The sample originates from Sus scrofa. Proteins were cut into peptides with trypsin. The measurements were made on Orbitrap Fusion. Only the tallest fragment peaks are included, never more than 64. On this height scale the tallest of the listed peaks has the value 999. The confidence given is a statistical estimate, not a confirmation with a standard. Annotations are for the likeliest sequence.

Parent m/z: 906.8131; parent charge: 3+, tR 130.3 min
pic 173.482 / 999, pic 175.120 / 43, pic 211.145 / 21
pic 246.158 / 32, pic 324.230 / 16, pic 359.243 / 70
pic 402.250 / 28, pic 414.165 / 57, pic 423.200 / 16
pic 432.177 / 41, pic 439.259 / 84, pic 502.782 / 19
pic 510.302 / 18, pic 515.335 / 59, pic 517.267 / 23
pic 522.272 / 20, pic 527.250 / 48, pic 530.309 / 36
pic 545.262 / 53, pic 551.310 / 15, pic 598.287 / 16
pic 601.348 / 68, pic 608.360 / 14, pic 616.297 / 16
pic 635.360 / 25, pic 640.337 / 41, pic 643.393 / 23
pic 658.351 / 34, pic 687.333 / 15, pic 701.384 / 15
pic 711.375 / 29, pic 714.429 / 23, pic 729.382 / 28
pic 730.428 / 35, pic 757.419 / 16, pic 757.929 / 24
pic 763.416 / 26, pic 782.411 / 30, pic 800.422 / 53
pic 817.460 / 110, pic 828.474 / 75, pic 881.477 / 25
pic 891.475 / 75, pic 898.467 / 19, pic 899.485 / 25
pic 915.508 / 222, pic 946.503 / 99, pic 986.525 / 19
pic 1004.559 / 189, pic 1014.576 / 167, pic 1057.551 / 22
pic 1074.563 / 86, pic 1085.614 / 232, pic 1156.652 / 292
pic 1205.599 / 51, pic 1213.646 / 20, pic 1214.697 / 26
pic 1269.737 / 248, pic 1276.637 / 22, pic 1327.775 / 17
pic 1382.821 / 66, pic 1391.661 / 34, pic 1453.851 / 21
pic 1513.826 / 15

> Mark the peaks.
m/z 175.120: y1 +R
m/z 246.158: y2 +A
m/z 359.243: y3 +L
m/z 515.335: y5 +GV
m/z 643.393: y6 +Q
m/z 730.428: y7 +S
m/z 817.460: y8 +S
m/z 946.503: y9 +E
m/z 1074.563: y10 +Q
m/z 1205.599: y11 +M
m/z 1276.637: y12 +A
m/z 1391.661: y13 +D
m/z 423.200: b4
m/z 522.272: b5 +V
m/z 635.360: b6 +L
m/z 763.416: b7 +Q
m/z 891.475: b8 +Q
m/z 1004.559: b9 +L
m/z 502.782: b9++
m/z 551.310: b10++ +P
m/z 1214.697: b11 +L
m/z 1327.775: b12 +L
m/z 1513.826: b14 +DA
m/z 757.419: b14++
m/z 800.422: y8-NH3
m/z 687.333: y13-H2O++
m/z 324.230: int LPL
m/z 439.259: int PLLD

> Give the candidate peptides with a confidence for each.
DAVHVLQQLPLLDAMQESSQGVLAR, secure
Probable co-eluting peptide: SDGTAILAAVSNIAQNIR/2 at m/z 907.49, with y3 402.250, b5 432.177, y4 530.309, b6 545.262, y5 601.348, y6 714.429, b8 729.382, y7 828.474, b10 899.485, y8 915.508, b11 986.525, y9 1014.576, y10 1085.614, y11 1156.652, b13 1213.646, y12 1269.737, y13 1382.821, y14 1453.851